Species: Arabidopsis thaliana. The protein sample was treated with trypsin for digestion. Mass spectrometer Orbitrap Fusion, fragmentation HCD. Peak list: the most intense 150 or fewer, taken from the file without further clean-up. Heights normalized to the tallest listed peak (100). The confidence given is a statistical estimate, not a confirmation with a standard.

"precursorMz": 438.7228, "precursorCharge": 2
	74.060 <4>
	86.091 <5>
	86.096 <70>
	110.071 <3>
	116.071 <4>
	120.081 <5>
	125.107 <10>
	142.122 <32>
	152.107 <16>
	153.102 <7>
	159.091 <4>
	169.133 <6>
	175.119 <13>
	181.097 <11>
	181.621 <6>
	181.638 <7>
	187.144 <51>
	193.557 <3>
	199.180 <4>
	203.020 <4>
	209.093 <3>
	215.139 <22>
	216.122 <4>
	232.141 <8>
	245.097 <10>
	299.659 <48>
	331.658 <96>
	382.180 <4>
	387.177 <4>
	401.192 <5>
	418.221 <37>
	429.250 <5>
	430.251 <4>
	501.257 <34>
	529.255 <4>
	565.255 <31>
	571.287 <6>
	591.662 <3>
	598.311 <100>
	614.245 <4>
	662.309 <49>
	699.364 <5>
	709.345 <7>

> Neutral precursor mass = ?
Computed: 875.431 Da. Method: (m/z − 1.00728) × 2.

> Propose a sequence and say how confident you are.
{"LTPM[Oxidation]WGR": 0.99}

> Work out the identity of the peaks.
74.06 (immonium T), 86.10 (immonium L/I), 159.09 (immonium W), 175.12 (y1), 187.14 (a2), 215.14 (b2), 232.14 (y2), 245.10 (internal PM[Oxidation]), 299.66 (y5-CH4SO++), 331.66 (y5++), 382.18 (y6++), 401.19 (y3-NH3), 418.22 (y3), 501.26 (y4-CH4SO), 565.26 (y4), 598.31 (y5-CH4SO), 662.31 (y5)

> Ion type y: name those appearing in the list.
y1, y2, y3, y4, y5 and y6.

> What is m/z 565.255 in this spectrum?
m/z 565.255: y4, the last 4 residues (MWGR), charge 1+.

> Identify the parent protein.
Emb2734 (AXX17_At5g19740, A0A178UQ41), residues 887 to 893 (shared; other genes: 1).